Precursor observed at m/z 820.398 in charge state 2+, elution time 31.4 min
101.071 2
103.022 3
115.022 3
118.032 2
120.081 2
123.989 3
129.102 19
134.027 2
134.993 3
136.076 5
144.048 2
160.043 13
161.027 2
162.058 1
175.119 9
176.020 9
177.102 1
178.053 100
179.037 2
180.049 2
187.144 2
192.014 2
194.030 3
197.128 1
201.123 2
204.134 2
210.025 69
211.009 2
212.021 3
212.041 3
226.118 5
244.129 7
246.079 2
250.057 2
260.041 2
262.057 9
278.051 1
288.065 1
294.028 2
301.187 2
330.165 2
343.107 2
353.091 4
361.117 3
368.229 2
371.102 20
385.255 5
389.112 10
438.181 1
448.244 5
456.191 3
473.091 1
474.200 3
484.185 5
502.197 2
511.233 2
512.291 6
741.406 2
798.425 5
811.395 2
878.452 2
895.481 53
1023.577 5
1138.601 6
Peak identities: [(175.119, "y1"), (385.255, "y3"), (741.406, "y6"), (798.425, "y7"), (895.481, "y8"), (448.244, "y8²⁺"), (1023.577, "y9"), (512.291, "y9²⁺"), (1138.601, "y10"), (288.065, "b3"), (389.112, "b4"), (502.197, "b5"), (368.229, "y3-NH3"), (878.452, "y8-NH3"), (371.102, "b4-H2O"), (484.185, "b5-H2O"), (361.117, "a4"), (474.200, "a5"), (811.395, "precursor-H2O²⁺"), (330.165, "int TID"), (511.233, "int PGPC(+57.02)V")]
Sequences that fit:
#1 C(+39.99)GSTIDKPGPC(+57.02)VPLR	70%

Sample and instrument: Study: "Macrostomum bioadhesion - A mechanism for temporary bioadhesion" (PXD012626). Sample species: Macrostomum lignano. The sample: strain: DV1; material: adhesive footprints. Peptides were produced with trypsin as the protease. The measurements used Q Exactive as the mass spectrometer and HCD for fragmentation.